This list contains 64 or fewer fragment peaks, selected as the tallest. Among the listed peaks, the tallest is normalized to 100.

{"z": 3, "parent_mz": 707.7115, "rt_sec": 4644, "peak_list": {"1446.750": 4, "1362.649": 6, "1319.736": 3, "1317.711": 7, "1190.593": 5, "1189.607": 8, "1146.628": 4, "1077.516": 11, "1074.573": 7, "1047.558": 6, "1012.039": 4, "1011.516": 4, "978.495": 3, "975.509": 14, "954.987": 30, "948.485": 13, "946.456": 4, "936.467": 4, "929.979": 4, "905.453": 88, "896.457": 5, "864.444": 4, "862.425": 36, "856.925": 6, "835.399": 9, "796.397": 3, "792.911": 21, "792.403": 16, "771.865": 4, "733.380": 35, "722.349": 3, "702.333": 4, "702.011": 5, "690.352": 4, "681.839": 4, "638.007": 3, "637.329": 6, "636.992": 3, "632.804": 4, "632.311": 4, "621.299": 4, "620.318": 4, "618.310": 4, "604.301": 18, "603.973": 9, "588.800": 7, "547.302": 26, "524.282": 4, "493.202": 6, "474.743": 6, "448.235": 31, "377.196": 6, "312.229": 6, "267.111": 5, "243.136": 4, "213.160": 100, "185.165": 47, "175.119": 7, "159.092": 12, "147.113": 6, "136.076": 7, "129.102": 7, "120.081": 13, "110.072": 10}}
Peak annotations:
175.119: y1+ +R
377.196: y3+ +CV
448.235: y4+ +A
547.302: y5+ +V
733.380: y6+ +W
862.425: y7+ +E
975.509: y8+ +L
1074.573: y9+ +V
1189.607: y10+ +D
1317.711: y11+ +K
1446.750: y12+ +E
792.403: y13++ +H
856.925: y14++ +E
905.453: y15++ +P
603.973: y15+++
954.987: y16++ +V
636.992: y16+++
1011.516: y17++ +L
213.160: b2+ +VL
312.229: b3+ +V
1047.558: b9+
524.282: b9++
1146.628: b10+ +V
896.457: y15-H2O++
864.444: b15-NH3++
185.165: a2+
243.136: internal LE
267.111: internal EH
493.202: internal PEHE
621.299: internal PEHEK
110.072: Imm-H
159.092: Imm-W
637.329: y16+++ iso1
792.911: y13++ iso1
Leading candidate: VLVPEHEKDVLEWVACVR
Posterior probability: 99%
Theoretical neutral mass: 2120.1088 Da
Cleavages seen: 16 of 17
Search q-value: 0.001
Protein: Prolyl endopeptidase (Prep, Q9QUR6)
Location: 328-345

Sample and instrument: The origin of the sample is Mus musculus. Conditions of this sample: material: primary myoblasts; genotype: floxed control (Tnf flox); time: 2 days differentiation; extract: cytoplasmic protein fraction. The digest was prepared with trypsin. Setup: Orbitrap Exploris 480, HCD.